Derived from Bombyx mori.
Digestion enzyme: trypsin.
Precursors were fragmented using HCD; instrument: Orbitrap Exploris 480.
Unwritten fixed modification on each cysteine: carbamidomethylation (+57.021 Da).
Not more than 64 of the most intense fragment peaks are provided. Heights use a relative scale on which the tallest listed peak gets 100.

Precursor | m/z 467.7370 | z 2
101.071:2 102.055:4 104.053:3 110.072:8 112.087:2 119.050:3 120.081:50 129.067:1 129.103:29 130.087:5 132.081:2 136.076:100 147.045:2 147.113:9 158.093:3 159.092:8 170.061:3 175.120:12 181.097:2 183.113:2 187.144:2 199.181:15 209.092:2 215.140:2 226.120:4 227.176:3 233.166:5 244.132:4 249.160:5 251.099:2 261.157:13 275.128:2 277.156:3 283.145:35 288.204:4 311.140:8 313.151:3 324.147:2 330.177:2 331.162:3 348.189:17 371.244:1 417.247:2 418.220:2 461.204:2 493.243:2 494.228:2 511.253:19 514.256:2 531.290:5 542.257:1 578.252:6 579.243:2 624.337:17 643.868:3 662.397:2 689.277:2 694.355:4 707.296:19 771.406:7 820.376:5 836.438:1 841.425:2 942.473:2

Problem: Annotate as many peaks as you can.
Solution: 136.076 is immonium Y, 120.081 is immonium F, 283.145 is a2, 129.103 is y1-H2O, 511.253 is y4, 624.337 is y5, 348.189 is y3, 261.157 is y2, 147.113 is y1, 311.140 is b2, 771.406 is y6, 249.160 is IY-CO internal, 130.087 is y1-NH3, 244.132 is y2-NH3, 277.156 is IY internal, 331.162 is y3-NH3, 493.243 is y4-H2O, 494.228 is y4-NH3, 330.177 is y3-H2O

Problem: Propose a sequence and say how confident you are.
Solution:
  YFIYSNK, confident

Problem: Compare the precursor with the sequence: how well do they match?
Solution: The m/z should be 467.7371 in theory, so the error is -0.2 ppm.

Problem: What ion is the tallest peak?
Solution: That peak, m/z 136.076, is immonium Y: the immonium ion of tyrosine.

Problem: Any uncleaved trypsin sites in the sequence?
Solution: The peptide contains none.